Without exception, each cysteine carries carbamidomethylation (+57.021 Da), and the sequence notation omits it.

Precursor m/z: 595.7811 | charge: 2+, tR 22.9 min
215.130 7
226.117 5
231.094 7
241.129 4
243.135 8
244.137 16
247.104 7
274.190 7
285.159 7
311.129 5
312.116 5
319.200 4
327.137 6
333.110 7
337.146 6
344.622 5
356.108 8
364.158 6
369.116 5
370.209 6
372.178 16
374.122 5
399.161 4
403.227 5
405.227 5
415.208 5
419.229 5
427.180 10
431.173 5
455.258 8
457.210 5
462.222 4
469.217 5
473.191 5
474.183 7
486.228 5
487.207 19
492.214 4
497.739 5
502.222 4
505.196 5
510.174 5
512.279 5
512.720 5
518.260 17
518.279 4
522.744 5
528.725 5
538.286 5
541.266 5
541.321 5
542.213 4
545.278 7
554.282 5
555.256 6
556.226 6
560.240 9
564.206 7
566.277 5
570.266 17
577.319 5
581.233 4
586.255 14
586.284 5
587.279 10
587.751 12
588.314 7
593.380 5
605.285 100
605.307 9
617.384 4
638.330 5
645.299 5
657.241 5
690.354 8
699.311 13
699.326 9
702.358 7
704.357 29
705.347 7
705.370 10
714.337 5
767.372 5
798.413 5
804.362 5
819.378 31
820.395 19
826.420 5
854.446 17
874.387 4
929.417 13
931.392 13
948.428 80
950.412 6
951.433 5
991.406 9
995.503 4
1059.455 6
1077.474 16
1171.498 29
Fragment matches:
- 274.190: y2 +VR
- 403.227: y3 +E
- 518.260: y4 +D
- 605.285: y5 +S
- 704.357: y6 +V
- 819.378: y7 +D
- 948.428: y8 +Q(+0.98)
- 1077.474: y9 +E
- 243.135: b2 +LE
- 372.178: b3 +Q(+0.98)
- 487.207: b4 +D
- 587.279: y5-H2O
- 931.392: y8-NH3
- 1059.455: y9-H2O
- 356.108: int. EQ(+0.98)D-H2O
- 374.122: int. EQ(+0.98)D
- 473.191: int. EQ(+0.98)DV
Candidate sequences:
1) LEQ(+0.98)DVSDEVR (99%)
Modifications: deamidation on Q3; Calculated mass: 1189.5463 Da; Error: +1.2 ppm; Matched intensity: 40%; Bonds covered: 8 of 9; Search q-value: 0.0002; Organism: Caulobacter vibrioides; Observed mass: 1189.548 Da; Order not shown by the fragments: V9-R10

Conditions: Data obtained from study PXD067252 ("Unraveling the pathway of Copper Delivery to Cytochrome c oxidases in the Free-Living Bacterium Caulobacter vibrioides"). Biological source: Caulobacter vibrioides NA1000. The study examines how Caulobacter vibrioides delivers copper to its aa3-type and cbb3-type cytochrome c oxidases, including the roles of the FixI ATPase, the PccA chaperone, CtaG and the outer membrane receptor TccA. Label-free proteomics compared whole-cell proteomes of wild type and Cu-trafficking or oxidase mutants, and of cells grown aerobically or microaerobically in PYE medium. Sample details: strain: NA1000; material: whole cells. The digesting enzyme was trypsin. Mass spectrometer used: timsTOF Pro.